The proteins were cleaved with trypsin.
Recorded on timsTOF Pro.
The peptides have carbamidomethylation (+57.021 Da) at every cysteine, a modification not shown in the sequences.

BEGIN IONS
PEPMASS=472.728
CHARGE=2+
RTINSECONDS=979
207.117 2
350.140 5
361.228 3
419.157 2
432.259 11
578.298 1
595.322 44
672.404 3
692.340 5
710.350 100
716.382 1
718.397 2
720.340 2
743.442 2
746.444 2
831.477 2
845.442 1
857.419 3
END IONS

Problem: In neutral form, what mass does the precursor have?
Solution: 943.441 Da, where the mass equals 2 times (m/z − 1.00728).

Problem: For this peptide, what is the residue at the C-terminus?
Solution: R (arginine).

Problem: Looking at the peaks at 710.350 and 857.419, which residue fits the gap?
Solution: The spacing comes out at 147.069. That corresponds to phenylalanine (F), residue mass 147.068.

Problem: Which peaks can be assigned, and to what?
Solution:
ion	m/z
b3+	350.14
y4+	432.26
y5-NH3+	578.30
y5+	595.32
y6-H2O+	692.34
y6+	710.35
y7+	857.42

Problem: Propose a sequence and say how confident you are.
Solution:
1. SFDYASVR (confidence 0.99)